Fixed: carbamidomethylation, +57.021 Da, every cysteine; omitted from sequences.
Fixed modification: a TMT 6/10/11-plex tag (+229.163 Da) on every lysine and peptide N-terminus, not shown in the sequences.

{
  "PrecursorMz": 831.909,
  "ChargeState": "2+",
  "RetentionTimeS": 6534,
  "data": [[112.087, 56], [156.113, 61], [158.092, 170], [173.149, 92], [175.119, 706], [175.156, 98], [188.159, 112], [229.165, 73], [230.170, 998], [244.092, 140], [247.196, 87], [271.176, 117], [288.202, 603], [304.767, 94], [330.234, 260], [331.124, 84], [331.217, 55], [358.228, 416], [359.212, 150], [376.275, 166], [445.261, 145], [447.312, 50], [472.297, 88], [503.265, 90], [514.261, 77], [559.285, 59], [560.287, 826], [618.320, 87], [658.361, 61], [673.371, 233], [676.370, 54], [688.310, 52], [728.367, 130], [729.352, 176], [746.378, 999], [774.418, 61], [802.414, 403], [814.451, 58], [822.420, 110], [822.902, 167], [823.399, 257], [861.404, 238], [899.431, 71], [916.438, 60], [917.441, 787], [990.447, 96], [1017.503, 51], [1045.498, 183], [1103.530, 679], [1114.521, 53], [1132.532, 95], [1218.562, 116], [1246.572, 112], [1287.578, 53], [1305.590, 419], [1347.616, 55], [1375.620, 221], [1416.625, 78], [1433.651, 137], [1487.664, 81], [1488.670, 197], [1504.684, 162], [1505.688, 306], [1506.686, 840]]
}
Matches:
1. QSDLEDQSNELR | 99%
Bond coverage: 11 of 11; Neutral mass: 1661.803 Da; Termini: one end was not made by the enzyme
Identified fragments:
- 746.378: y6+
- 230.170: tag ion
- 560.287: b3+
- 917.441: b6+
- 175.119: y1+
- 1103.530: y9+
- 288.202: y2+
- 1305.590: y11+
- 358.228: b1+
- 802.414: b5+
- 330.234: a1+
- 823.399: p-NH3++
- 861.404: y7+
- 673.371: b4+
- 1375.620: b10+
- 1045.498: b7+
- 729.352: y6-NH3+
- 158.092: y1-NH3+
- 822.902: p-H2O++
- 445.261: b2+
- 244.092: DQ internal
- 728.367: y6-H2O+
- 271.176: y2-NH3+
- 1218.562: y10+
- 1246.572: b9+
- 990.447: y8+
- 1132.532: b8+
- 618.320: y5+
- 331.124: DQS internal
- 514.261: y4-NH3+
- 899.431: b6-H2O+
- 774.418: a5+
- 112.087: imm R-NH3
- 1347.616: a10+
- 1114.521: b8-H2O+
- 1287.578: y11-H2O+
- 1017.503: a7+

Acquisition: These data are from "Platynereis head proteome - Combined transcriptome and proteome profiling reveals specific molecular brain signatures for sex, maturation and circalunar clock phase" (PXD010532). Origin (species): Platynereis dumerilii. Experimental condition: material: head; time: immature; mixed in run: new moon and free-running full moon, immature heads. The digest was prepared with trypsin. How were the spectra acquired? On Q Exactive, using HCD.